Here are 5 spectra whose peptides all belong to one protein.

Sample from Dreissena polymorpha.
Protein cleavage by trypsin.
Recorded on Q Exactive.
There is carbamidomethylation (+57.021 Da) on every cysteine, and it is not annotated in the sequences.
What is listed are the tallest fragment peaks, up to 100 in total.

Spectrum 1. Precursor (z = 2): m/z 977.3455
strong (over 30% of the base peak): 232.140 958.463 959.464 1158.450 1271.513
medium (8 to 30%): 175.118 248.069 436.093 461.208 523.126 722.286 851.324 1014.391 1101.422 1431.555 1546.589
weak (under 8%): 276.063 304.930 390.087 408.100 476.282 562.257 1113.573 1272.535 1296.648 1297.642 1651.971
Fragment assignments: 175.12 y1 | 232.14 y2 | 461.21 y5 | 562.26 y6 | 722.29 y7 | 851.32 y8 | 1014.39 y9 | 1101.42 y10 | 1158.45 y11 | 1431.56 y13 | 1546.59 y14 | 248.07 b2 | 408.10 b3 | 523.13 b4 | 390.09 b3-H2O | 276.06 int CD | 436.09 int CDC
Putative IDs:
* CSCDCLGSYECTGGDGR [0.99]

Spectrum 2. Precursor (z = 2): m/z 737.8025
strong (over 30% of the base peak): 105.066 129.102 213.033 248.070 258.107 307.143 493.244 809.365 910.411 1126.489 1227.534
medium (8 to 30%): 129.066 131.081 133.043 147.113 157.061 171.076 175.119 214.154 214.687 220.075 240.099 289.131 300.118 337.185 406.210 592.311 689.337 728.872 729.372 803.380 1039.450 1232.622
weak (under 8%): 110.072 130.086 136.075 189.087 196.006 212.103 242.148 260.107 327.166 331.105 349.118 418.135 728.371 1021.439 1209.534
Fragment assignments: 147.11 y1 | 307.14 y2 | 406.21 y3 | 493.24 y4 | 592.31 y5 | 809.37 y7 | 910.41 y8 | 1039.45 y9 | 1126.49 y10 | 1227.53 y11 | 248.07 b2 | 349.12 b3 | 129.10 y1-H2O | 130.09 y1-NH3 | 289.13 y2-H2O | 1021.44 y9-H2O | 1209.53 y11-H2O | 331.11 b3-H2O | 418.14 b4-H2O | 220.08 a2 | 171.08 int TS-H2O | 189.09 int TS | 260.11 int CV | 133.04 C(cam) immonium
Putative IDs:
* SCTSETGCVSVCK [0.99]

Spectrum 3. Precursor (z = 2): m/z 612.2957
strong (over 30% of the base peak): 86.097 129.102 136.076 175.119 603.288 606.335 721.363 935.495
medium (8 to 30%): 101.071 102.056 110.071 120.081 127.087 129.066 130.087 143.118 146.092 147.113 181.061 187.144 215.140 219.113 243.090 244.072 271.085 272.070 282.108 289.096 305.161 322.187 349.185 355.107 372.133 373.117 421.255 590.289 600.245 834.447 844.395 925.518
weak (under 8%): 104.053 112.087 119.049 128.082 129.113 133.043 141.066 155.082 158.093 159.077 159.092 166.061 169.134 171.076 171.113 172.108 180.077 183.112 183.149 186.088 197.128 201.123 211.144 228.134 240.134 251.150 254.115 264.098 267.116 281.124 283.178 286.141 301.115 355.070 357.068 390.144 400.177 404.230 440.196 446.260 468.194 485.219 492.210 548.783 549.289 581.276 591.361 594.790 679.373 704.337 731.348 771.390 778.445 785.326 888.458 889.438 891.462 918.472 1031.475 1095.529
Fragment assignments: 175.12 y1 | 322.19 y2 | 421.26 y3 | 606.34 y5 | 721.36 y6 | 834.45 y7 | 935.50 y8 | 1095.53 y9 | 289.10 b2 | 390.14 b3 | 158.09 y1-NH3 | 305.16 y2-NH3 | 404.23 y3-NH3 | 704.34 y6-NH3 | 918.47 y8-NH3 | 271.09 b2-H2O | 272.07 b2-NH3 | 372.13 b3-H2O | 373.12 b3-NH3 | 485.22 b4-H2O | 600.25 b5-H2O | 785.33 b7-H2O | 101.07 a1 | 603.29 p-H2O^2+ | 186.09 int GQ | 187.14 int TI-CO | 197.13 int TI-H2O | 215.14 int TI | 228.13 int QV | 286.14 int IDG | 301.12 int DGQ | 86.10 L/I immonium | 112.09 R-NH3 immonium | 120.08 F immonium | 129.11 R immonium | 133.04 C(cam) immonium
Putative IDs:
* QCTIDGQVFR [0.99]

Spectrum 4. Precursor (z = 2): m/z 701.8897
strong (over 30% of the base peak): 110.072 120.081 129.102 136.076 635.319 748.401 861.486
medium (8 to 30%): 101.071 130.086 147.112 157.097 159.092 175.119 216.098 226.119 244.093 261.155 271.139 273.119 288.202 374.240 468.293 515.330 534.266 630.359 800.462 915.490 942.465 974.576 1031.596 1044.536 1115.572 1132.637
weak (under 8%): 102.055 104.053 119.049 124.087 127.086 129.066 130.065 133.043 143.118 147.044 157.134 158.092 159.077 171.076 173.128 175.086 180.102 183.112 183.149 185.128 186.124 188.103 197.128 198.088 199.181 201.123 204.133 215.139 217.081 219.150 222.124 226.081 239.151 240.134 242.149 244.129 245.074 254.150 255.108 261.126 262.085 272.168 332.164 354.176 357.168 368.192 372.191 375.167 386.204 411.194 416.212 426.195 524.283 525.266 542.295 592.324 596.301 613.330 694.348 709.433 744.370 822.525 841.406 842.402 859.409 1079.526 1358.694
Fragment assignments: 147.11 y1 | 204.13 y2 | 261.16 y3 | 374.24 y4 | 534.27 y5 | 635.32 y6 | 748.40 y7 | 861.49 y8 | 974.58 y9 | 1031.60 y10 | 1132.64 y11 | 157.10 b2 | 271.14 b3 | 372.19 b4 | 542.30 b6 | 130.09 y1-NH3 | 186.12 y2-H2O | 244.13 y3-NH3 | 354.18 b4-H2O | 411.19 b5-H2O | 524.28 b6-H2O | 525.27 b6-NH3 | 129.10 a2 | 255.11 int NTG-H2O | 273.12 int NTG | 375.17 int LTC | 386.20 int NTGL | 133.04 C(cam) immonium
Putative IDs:
* GVNTGLILTCIGGK [0.99]

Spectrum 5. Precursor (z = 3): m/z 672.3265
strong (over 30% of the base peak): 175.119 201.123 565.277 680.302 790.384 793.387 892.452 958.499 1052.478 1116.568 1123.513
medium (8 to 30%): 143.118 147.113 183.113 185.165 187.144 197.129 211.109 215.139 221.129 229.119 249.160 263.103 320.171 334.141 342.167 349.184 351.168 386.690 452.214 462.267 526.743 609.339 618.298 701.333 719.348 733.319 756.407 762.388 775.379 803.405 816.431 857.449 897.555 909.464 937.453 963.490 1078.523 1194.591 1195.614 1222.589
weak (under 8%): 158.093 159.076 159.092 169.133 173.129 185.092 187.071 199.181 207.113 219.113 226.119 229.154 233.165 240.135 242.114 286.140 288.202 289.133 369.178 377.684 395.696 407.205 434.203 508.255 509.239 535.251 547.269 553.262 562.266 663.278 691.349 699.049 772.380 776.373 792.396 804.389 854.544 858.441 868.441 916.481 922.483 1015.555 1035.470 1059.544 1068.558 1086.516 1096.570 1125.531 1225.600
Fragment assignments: 175.12 y1 | 407.21 y3 | 508.26 y4 | 565.28 y5 | 680.30 y6 | 793.39 y7 | 892.45 y8 | 963.49 y9 | 1078.52 y10 | 320.17 b2 | 618.30 b6 | 719.35 b7 | 790.38 b8 | 395.70 b8^2+ | 937.45 b9 | 1052.48 b10 | 526.74 b10^2+ | 1123.51 b11 | 562.27 b11^2+ | 1222.59 b12 | 158.09 y1-NH3 | 289.13 y2-NH3 | 547.27 y5-H2O | 663.28 y6-NH3 | 775.38 y7-H2O | 701.33 b7-H2O | 351.17 b7-H2O^2+ | 772.38 b8-H2O | 386.69 b8-H2O^2+ | 553.26 b11-H2O^2+ | 691.35 a7 | 762.39 a8 | 909.46 a9 | 1194.59 a12 | 159.08 int GT | 187.07 int DA | 219.11 int AF | 263.10 int FD | 334.14 int AFD
Putative IDs:
* RYPGGSTAFDAVIDGTTMR [0.99]
Likely also present: EVGTTTFFISSR/2 at m/z 672.84, with 229.12 b2 | 286.14 b3 | 349.18 y3 | 462.27 y4 | 609.34 y5 | 756.41 y6 | 857.45 y7 | 958.50 y8 | 1059.54 y9 | 1116.57 y10

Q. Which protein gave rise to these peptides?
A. Uncharacterized protein (DPMN_031324, A0A9D4RH80).